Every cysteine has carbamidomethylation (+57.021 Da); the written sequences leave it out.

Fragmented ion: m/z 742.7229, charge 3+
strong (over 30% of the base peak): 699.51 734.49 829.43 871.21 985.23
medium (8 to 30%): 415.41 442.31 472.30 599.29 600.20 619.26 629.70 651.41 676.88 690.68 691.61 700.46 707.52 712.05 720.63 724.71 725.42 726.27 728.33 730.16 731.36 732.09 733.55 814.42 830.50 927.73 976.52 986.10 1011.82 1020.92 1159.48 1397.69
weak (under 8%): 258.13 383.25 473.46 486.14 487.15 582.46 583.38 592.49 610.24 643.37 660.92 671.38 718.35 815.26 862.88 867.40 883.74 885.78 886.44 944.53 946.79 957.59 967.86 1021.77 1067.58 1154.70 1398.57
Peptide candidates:
- WADIIKPGSVNTDPIFPNNK (prob. 99%)
PTMs: none
Calculated monoisotopic mass: 2225.1481 Da
Intensity explained: 51%
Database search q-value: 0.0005
Order not fixed by the main ion series: K6-S9, N11-T12, P14-I15, P17-K20
Labelled peaks: b2 258.13 | y7^2+ 415.41 | y4 472.30 | y4 iso1 473.46 | b4 486.14 | b11-H2O^2+ 582.46 | b5 599.29 | y5 619.26 | y11^2+ 629.70 | b13^2+ 699.51 | y15^2+ 814.42 | y7 829.43 | y7 iso1 830.50 | y16^2+ 871.21 | y17^2+ 927.73 | y8 944.53 | y18^2+ 985.23 | y19^2+ 1020.92 | b10 1067.58 | y10 1159.48 | b13 1397.69 | b13 iso1 1398.57

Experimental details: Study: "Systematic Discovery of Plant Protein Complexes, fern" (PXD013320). Sample source (organism): Ceratopteris richardii. Sample conditions: run type: fraction series; material: frond extract; extract: native extract, size exclusion chromatography. Digest: trypsin. The mass spectrometer was Orbitrap Fusion. Fragment masses are of low resolution, good to about 0.5 m/z.